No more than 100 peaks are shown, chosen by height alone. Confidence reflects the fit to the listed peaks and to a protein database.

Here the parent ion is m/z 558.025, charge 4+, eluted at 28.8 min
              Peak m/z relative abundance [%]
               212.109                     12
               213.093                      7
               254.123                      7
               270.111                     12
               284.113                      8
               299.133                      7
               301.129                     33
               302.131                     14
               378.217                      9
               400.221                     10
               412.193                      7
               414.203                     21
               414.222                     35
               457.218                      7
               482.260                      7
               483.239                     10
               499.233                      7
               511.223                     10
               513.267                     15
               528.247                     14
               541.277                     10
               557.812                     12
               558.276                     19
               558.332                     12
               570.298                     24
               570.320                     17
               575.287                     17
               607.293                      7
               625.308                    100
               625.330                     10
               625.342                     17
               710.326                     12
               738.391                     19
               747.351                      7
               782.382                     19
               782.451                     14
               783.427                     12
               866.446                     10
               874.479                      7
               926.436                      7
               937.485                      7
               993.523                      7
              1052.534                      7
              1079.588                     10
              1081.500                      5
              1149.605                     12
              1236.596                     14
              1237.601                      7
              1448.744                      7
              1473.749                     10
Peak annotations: 528.247 y4, 625.308 y5, 738.391 y6, 866.446 y7, 937.485 y8, 1052.534 y9, 575.287 y10²⁺, 1236.596 y11, 483.239 y13³⁺, 301.129 b2, 414.222 b3, 570.298 b5, 782.382 b7, 511.223 y4-NH3, 607.293 y5-H2O, 270.111 GPD internal, 299.133 PNS internal, 302.131 b2 13C, 1237.601 y11 13C
Peptide: YHIVGPDPNSPDAQLPESHR 0.99
Mods: none
Chemical formula: C97H145N29O32
Explained intensity: 53%
Backbone bonds with an ion: 12 of 19

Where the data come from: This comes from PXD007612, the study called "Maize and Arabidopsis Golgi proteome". Organisms in this study: Arabidopsis thaliana and Zea mays. Protease for the digest: trypsin. Acquisition instrument: TripleTOF 5600.